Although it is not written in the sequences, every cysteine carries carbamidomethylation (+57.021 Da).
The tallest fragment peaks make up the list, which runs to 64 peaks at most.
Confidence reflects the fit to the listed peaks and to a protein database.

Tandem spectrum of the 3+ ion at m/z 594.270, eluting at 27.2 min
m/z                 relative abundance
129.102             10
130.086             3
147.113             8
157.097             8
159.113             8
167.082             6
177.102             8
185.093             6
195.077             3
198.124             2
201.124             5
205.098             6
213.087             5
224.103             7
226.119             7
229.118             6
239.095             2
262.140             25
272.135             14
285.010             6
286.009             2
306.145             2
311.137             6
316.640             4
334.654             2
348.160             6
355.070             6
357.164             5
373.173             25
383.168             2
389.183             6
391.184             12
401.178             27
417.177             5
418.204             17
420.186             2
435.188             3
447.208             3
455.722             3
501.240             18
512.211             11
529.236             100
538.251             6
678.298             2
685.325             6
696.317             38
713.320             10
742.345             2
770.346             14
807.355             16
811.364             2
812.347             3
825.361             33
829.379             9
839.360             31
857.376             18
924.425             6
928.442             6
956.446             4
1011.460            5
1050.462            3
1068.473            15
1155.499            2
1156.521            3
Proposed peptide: RDEQPSGSVETGFEDK [0.99]
Modifications: none | Chemical formula: C73H113N21O31 | Calculated monoisotopic mass: 1779.7911 Da | Matched intensity: 85% | From protein: Poly(A) RNA polymerase, mitochondrial (MTPAP, Q9NVV4) | Protein positions: 42-57 | Organism: Homo sapiens | Neutral mass: 1779.788 Da
What each peak is:
129.102: y1-H2O
130.086: y1-NH3
147.113: y1
157.097: internal PS-CO
167.082: internal PS-H2O
177.102: internal GF-CO
185.093: internal PS
198.124: internal QP-CO
201.124: internal VE-CO
205.098: internal GF
226.119: internal QP
229.118: internal VE
262.140: y2
272.135: b2
306.145: internal TGF
348.160: b6-H2O^2+
357.164: b6^2+
373.173: y3-H2O
383.168: b3-H2O
391.184: y3
401.178: b3
420.186: b8-H2O^2+
435.188: internal ETGF
501.240: a4
512.211: b4-NH3
529.236: b4
538.251: y4
685.325: a6
696.317: y6
713.320: b6
742.345: a7
770.346: b7
807.355: y7-H2O
825.361: y7
829.379: a8
839.360: b8-H2O
857.376: b8
924.425: y8
928.442: a9
956.446: b9
1011.460: y9
1050.462: y10-H2O
1068.473: y10

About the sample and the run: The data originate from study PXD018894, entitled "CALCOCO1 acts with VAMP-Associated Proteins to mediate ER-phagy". Sample species: Homo sapiens. Conditions of this sample: strain: Flp-In T-REx HEK293; material: cell lysate; genotype: stable expression of EGFP-CALCOCO1; treatment: bait: EGFP-CALCOCO1; extract: GFP immunoprecipitate. Enzymatic digestion was performed using trypsin. The instrument in this experiment was Q Exactive; ions were fragmented by HCD.